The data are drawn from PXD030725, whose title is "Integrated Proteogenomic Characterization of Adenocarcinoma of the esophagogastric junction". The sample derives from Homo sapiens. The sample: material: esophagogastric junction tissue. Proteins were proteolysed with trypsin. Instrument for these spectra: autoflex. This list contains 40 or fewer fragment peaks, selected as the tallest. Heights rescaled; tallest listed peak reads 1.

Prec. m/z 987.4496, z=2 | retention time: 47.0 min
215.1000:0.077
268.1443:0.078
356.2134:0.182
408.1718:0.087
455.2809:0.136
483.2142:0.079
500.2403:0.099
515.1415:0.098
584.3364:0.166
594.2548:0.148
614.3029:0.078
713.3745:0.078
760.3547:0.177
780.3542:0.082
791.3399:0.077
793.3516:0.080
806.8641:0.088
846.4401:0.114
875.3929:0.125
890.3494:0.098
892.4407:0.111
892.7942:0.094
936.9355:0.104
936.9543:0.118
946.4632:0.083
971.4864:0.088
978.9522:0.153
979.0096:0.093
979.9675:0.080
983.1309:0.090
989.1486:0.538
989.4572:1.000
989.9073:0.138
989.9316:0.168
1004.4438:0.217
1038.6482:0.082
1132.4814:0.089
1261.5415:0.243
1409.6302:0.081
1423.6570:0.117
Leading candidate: IIEVEEEQEDPYLN[-17.0265]DR
Match confidence: more likely than not, 70%
Ions assigned: y10 = 1261.5415, y8 = 1004.4438, b3 = 356.2134, y6 = 760.3547, b5 = 584.3364, prec-NH3^2 = 978.9522, b4 = 455.2809, y7 = 875.3929, y4 = 500.2403, y9 = 1132.4814, y4-NH3 = 483.2142, b6 = 713.3745